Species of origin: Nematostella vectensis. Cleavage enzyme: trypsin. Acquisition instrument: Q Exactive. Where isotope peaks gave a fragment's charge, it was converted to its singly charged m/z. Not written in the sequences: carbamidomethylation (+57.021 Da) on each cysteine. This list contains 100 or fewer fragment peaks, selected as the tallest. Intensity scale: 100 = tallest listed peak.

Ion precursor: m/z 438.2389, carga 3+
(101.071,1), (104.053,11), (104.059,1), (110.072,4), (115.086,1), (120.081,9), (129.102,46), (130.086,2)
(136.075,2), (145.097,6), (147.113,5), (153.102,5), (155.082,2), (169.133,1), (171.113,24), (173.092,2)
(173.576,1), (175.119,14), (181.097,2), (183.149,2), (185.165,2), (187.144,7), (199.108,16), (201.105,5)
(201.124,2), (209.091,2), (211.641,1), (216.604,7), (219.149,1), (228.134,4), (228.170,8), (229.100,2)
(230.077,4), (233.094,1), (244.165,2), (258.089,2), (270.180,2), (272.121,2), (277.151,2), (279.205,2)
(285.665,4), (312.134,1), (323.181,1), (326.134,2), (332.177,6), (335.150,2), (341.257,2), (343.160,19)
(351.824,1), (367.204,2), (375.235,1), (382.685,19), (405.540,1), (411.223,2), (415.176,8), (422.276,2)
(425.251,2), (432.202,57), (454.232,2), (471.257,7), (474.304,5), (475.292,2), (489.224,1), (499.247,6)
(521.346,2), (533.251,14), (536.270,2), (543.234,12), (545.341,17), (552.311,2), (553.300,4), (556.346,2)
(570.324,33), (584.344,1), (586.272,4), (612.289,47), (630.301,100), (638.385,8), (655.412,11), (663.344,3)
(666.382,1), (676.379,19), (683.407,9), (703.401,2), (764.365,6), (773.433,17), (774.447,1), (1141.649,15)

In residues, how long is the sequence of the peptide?
Peptide length = 11 residues.

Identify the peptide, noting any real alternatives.
VKLNDIPTPCR
Reliability: very high, 98%
Other possibilities: none

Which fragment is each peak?
175.119: y1; 335.150: y2; 432.202: y3; 216.604: y3 2+; 533.251: y4; 630.301: y5; 228.170: b2; 341.257: b3; 570.324: b5; 285.665: b5 2+; 683.407: b6; 415.176: y3-NH3; 612.289: y5-H2O; 219.149: b4-H2O 2+; 552.311: b5-H2O; 553.300: b5-NH3; 277.151: b5-NH3 2+; 666.382: b6-NH3; 655.412: a6; 171.113: int. PT-CO; 181.097: int. PT-H2O; 199.108: int. PT; 228.134: int. LN; 230.077: int. ND; 258.089: int. PC; 343.160: int. LND; 471.257: int. KLND

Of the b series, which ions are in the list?
b2, b3, b5 and b6.